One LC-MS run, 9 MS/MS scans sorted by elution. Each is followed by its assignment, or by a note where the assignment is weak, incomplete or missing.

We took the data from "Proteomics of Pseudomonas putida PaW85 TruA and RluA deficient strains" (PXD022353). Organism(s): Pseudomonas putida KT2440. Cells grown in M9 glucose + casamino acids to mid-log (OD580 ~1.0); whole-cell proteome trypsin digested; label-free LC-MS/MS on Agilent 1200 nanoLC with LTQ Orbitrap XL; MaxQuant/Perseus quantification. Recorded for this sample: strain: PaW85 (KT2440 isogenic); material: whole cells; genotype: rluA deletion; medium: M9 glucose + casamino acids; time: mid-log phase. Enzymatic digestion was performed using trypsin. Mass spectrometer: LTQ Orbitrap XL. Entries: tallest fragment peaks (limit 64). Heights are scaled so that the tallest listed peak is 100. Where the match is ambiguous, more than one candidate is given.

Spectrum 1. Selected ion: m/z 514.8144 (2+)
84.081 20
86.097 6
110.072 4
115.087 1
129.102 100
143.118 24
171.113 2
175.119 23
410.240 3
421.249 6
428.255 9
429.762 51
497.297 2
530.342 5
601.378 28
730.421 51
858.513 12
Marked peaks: 175.119: y1, 530.342: y4, 601.378: y5, 730.421: y6, 858.513: y7, 429.762: y7^2, 171.113: b2, 428.255: b4, 421.249: y7-NH3^2, 410.240: b4-H2O, 143.118: a2, 84.081: imm(K-NH3), 86.097: imm(L/I)
Potential peptides:
1) GLKEAQVKR [95%]

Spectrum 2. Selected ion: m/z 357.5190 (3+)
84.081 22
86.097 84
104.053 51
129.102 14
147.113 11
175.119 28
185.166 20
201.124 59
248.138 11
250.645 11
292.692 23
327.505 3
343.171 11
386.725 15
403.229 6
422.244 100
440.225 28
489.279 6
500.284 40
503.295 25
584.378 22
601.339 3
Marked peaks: 175.119: y1, 403.229: y3, 500.284: y4, 250.645: y4^2, 343.171: b3, 440.225: b4, 86.097: imm(L/I), 104.053: imm(M)
Potential peptides:
1) GREPMPLDR [90%]

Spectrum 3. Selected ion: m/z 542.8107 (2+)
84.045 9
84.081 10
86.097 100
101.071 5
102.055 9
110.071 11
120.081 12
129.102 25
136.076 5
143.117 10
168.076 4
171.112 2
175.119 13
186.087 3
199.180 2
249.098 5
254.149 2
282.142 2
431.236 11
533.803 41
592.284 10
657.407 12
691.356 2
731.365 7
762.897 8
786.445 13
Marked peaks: 175.119: y1, 431.236: y3, 657.407: y5, 786.445: y6, 186.087: b2, 168.076: b2-H2O, 282.142: b3-NH3, 101.071: a1, 533.803: parent-H2O^2, 143.117: internal GI-CO, 171.112: internal GI, 84.045: imm(E-H2O), 86.097: imm(L/I), 102.055: imm(E)
Potential peptides:
1) QGIELLQQR [85%]

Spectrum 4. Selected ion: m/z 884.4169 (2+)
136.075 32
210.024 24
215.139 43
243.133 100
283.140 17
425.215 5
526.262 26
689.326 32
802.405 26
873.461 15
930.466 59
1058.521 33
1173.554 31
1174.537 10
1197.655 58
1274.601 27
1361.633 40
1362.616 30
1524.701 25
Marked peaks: none
Potential peptides: unidentified
Several fragments fit a peptide of similar m/z: IEYSTDQGALYTSYR, 2+, precursor 883.91. Ions: 243.133: b2, 425.215: y3, 526.262: y4, 689.326: y5, 802.405: y6, 930.466: y8, 1058.521: y9, 1173.554: y10, 1274.601: y11, 1361.633: y12, 1524.701: y13

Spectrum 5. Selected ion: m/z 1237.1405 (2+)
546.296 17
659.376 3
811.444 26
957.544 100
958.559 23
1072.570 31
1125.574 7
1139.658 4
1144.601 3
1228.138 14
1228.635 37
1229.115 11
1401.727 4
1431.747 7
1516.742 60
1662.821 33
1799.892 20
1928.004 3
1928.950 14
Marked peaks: 1072.570: y10, 1662.821: y15, 1799.892: y16, 1928.950: y17, 1144.601: y20^2, 811.444: b7, 1125.574: b10, 1401.727: b12, 1228.138: parent-H2O^2, 1228.635: parent-NH3^2
Potential peptides:
1) GKLFVEHGQEIYNGQIVGQNSR [60%]

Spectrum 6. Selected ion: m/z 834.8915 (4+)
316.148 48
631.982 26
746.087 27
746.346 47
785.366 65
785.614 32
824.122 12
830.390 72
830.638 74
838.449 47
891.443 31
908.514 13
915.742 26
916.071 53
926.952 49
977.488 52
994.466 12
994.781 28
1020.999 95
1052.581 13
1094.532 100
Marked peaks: none
Potential peptides: not identified

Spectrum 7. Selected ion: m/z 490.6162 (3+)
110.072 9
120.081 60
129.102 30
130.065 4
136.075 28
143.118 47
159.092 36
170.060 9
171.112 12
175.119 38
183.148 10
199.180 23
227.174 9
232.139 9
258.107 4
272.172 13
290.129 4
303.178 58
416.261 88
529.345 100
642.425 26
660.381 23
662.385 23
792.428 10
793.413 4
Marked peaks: 175.119: y1, 232.139: y2, 303.178: y3, 416.261: y4, 529.345: y5, 642.425: y6, 171.112: b2, 143.118: a2, 199.180: internal LI-CO, 227.174: internal LI, 258.107: internal EQ
Potential peptides:
1) GLAEQESLILIAGR [95%]

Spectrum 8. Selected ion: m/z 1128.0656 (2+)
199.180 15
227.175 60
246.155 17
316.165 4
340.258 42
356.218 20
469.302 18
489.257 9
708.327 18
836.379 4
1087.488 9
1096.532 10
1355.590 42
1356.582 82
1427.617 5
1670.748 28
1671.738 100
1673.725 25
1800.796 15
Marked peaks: none
Potential peptides: no confident match

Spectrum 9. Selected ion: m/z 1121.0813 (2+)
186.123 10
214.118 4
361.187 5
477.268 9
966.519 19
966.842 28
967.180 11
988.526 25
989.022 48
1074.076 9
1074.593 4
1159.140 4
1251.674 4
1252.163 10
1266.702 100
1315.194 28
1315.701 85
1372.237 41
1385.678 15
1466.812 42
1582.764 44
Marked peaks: none
Potential peptides: unknown